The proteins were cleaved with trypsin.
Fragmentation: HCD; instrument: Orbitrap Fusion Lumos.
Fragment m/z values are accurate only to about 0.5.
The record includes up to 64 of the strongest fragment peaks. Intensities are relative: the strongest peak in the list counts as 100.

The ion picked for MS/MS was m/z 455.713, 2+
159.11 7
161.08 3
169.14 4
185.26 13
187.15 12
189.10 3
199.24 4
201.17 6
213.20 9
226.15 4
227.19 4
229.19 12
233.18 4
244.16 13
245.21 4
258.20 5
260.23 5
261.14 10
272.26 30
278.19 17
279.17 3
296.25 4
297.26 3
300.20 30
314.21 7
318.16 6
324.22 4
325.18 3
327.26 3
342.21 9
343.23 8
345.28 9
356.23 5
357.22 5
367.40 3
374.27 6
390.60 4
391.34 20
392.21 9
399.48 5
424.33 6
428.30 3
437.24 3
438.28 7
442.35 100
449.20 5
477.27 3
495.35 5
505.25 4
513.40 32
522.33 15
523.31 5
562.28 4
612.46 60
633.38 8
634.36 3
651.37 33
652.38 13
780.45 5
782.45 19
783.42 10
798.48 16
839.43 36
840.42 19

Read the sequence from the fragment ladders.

Taking the precursor at m/z 455.713 with its charge of 2+, we get a neutral mass of 909.411 Da.

y fragments, read from the C-terminus, starting with one water and one proton (19.018):
y2 278.19: +259.17 = a gap that may be C + R, or K/Q + M (this step gives no order)
y3 391.34: +113.15 = L/I
y4 522.33: +130.99 = M
y5 651.37: +129.04 = E
y6 782.45: +131.08 = M
y7 839.43: +56.98 = G
Step from the final y ion to the whole peptide (MH+): 70.99 = A

Result: AGMEML[259.17], incomplete where a mass is shown. Leu and Ile weigh the same, so both are written L.

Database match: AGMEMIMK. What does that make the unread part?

MK weighs 259.135, for the gap of 259.17.
Calculated mass 909.412 Da; observed 909.411 Da.

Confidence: secure
Annotated peaks: y2-NH3 = 261.14 | y2 = 278.19 | y3-NH3 = 374.27 | y3 = 391.34 | y4 = 522.33 | y4+i = 523.31 | b6 or y5-H2O = 633.38 | y5 = 651.37 | y5+i = 652.38 | y6 = 782.45 | y6+i = 783.42 | y7 = 839.43 | y7+i = 840.42